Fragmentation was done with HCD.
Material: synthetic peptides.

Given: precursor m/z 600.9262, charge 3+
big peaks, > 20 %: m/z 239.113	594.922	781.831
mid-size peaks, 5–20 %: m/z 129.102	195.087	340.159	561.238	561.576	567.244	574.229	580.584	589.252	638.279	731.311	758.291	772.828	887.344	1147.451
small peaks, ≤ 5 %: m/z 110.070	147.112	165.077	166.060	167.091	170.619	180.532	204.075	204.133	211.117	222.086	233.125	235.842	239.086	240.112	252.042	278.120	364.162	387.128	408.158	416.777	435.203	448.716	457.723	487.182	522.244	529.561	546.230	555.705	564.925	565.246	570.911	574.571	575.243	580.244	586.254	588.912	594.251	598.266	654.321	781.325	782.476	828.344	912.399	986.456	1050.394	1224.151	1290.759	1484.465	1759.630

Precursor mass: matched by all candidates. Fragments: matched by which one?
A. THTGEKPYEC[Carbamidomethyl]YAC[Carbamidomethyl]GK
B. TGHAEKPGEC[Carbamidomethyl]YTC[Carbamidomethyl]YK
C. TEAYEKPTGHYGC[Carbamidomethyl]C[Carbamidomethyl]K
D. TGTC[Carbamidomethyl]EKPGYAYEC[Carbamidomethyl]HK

Answer: A
Matching b and y ions: 18 for A, 1 for B, 2 for C and 1 for D.

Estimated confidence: 99%
Identified fragments:
m/z 147.112: y1
m/z 204.133: y2
m/z 364.162: y3
m/z 435.203: y4
m/z 598.266: y5
m/z 758.291: y6
m/z 887.344: y7
m/z 1050.394: y8
m/z 1147.451: y9
m/z 574.229: y9²⁺
m/z 638.279: y10²⁺
m/z 731.311: y12²⁺
m/z 781.831: y13²⁺
m/z 567.244: y14³⁺
m/z 239.113: b2
m/z 340.159: b3
m/z 654.321: b6
m/z 457.723: b8²⁺
m/z 522.244: b9²⁺
m/z 129.102: y1-H2O
m/z 772.828: y13-H2O²⁺
m/z 448.716: b8-H2O²⁺
m/z 211.117: a2
m/z 594.922: precursor-H2O³⁺
m/z 110.070: H immonium